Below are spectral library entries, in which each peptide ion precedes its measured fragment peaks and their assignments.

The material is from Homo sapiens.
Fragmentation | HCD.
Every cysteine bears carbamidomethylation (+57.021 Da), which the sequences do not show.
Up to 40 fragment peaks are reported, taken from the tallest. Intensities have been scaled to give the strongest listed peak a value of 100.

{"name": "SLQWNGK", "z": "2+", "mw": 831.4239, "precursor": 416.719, "mz": [128.107, 129.102, 130.065, 147.112, 159.091, 173.128, 186.123, 201.123, 204.134, 242.150, 269.139, 270.121, 283.139, 287.149, 297.134, 298.118, 299.634, 301.152, 307.655, 308.151, 315.144, 316.660, 318.176, 329.180, 373.203, 411.176, 412.160, 429.186, 468.197, 469.174, 486.200, 487.229, 504.256, 596.292, 597.278, 598.261, 614.303, 615.288, 632.314, 745.397], "intensity": [3, 5, 2, 2, 1, 100, 2, 15, 9, 2, 2, 3, 3, 1, 2, 3, 5, 6, 10, 2, 2, 3, 14, 2, 2, 2, 2, 1, 1, 2, 3, 5, 28, 3, 4, 5, 22, 51, 40, 2], "assignment": ["", "y1-H2O", "", "y1", "immonium W", "a2", "y2-H2O", "b2", "y2", "int(LQ)", "", "", "", "int(QW-CO)", "", "", "", "y3-NH3", "", "y5-NH3(2+)", "int(QW)", "y5(2+)", "y3", "b3", "y6(2+)", "", "", "int(QWN)", "", "", "", "y4-NH3", "y4", "", "", "", "", "y5-NH3", "y5", "y6"]}
Probability correct: 99%